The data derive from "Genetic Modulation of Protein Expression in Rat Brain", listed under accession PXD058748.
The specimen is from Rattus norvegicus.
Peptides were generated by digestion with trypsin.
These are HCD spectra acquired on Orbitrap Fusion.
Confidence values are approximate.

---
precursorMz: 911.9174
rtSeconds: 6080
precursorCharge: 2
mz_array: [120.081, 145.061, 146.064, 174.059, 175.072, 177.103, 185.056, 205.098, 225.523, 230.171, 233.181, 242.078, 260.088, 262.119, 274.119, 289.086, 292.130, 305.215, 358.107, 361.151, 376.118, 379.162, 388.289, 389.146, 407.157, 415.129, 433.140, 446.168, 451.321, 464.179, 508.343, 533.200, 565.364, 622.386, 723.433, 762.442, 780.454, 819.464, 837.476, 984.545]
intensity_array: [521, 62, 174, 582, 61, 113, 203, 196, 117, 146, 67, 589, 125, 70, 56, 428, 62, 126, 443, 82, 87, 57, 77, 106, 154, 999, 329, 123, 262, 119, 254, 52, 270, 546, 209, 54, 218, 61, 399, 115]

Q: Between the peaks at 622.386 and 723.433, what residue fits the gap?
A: The distance between the peaks is 101.047, which fits the residue mass of threonine (T), 101.048.

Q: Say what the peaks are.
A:
mz,ion
451.32,y1
508.34,y2
565.36,y3
622.39,y4
723.43,y5
780.45,y6
837.48,y7
984.55,y8
174.06,b1
289.09,b2
376.12,b3
433.14,b4
762.44,y6-H2O
819.46,y7-H2O
358.11,b3-H2O
415.13,b4-H2O
146.06,a1
145.06,int(SG)
177.10,int(GF-CO)
205.10,int(GF)
242.08,int(DSG-H2O)
260.09,int(DSG)
262.12,int(GFG)
274.12,int(SGF-H2O)
292.13,int(SGF)
407.16,int(DSGF)
120.08,immonium F
305.22,intact tag

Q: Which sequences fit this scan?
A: [Acetyl]-MDSGFGSDFGGTGGGK[TMTpro]
Est. probability: 99%
Other contenders: n/a

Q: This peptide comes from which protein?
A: Mitochondrial import inner membrane translocase subunit Tim13 (Timm13, P62076), residues 1 to 16.

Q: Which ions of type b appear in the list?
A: b1, b2, b3 and b4.

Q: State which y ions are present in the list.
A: y1, y2, y3, y4, y5, y6, y7 and y8.